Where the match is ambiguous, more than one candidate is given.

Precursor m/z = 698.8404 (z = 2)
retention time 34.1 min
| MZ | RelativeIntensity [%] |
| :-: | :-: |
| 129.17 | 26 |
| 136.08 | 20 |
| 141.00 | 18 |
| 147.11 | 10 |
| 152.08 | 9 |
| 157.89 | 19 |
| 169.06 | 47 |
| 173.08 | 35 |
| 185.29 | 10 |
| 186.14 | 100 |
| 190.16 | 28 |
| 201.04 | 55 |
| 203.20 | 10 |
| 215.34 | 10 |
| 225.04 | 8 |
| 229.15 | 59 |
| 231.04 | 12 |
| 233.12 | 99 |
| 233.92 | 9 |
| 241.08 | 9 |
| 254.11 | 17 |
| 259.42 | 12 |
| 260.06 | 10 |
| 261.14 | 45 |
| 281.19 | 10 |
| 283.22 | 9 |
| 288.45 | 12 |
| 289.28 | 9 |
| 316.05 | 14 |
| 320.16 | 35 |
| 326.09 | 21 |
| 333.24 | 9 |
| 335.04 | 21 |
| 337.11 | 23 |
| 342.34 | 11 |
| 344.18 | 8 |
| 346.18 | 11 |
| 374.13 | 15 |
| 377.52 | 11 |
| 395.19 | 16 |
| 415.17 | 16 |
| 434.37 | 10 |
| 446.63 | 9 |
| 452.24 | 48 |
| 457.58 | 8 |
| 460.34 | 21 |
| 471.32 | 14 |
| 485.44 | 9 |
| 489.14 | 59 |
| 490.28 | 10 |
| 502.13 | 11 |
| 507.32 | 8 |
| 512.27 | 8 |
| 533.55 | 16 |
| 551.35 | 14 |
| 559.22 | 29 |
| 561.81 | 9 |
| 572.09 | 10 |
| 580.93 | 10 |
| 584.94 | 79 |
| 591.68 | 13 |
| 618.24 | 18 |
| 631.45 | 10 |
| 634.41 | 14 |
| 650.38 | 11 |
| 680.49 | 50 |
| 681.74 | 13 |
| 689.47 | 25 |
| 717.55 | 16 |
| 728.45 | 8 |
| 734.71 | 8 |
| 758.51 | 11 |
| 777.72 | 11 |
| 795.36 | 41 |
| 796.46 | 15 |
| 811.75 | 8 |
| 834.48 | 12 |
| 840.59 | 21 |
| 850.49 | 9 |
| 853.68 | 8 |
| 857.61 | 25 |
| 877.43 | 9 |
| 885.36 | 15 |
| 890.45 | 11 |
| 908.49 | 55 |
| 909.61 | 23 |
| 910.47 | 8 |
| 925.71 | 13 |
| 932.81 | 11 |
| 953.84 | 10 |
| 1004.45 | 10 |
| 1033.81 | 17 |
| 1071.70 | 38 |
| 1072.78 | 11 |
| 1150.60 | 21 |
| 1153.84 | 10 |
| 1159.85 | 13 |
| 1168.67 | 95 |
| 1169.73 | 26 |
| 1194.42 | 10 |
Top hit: (carb)-GQPYIDEVGTFK, 90%
Molecular formula: C63H93N15O21
Theoretical neutral mass: 1395.6670 Da
Precursor mass error: -0.6 ppm
Share of listed intensity explained: 39%
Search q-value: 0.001
Source protein: Myelin protein P0 (Mpz, A0A5F8MPM4)
Protein positions: 85-96
Taxon: Mus musculus
Measured neutral mass: 1395.666 Da
Order taken from the database: G1-Q2, T10-F11
Matched peaks:
* 129.17 = y1-H2O
* 136.08 = imm Y
* 147.11 = y1
* 201.04 = a2
* 229.15 = b2
* 326.09 = b3
* 395.19 = y3
* 452.24 = y4
* 471.32 = b4-H2O
* 489.14 = b4
* 490.28 = b4 isotope
* 551.35 = y5
* 584.94 = y10++
* 680.49 = y6
* 717.55 = b6
* 795.36 = y7
* 796.46 = y7 isotope
* 908.49 = y8
* 909.61 = y8 isotope
* 1071.70 = y9
* 1072.78 = y9 isotope
* 1168.67 = y10
* 1169.73 = y10 isotope

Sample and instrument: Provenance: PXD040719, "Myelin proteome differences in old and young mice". The sample material stems from Mus musculus. Proteolysis was carried out with trypsin. Fragment spectra were generated by HCD and measured on Orbitrap Fusion Lumos. MS2 resolution: low (0.5 m/z tolerance).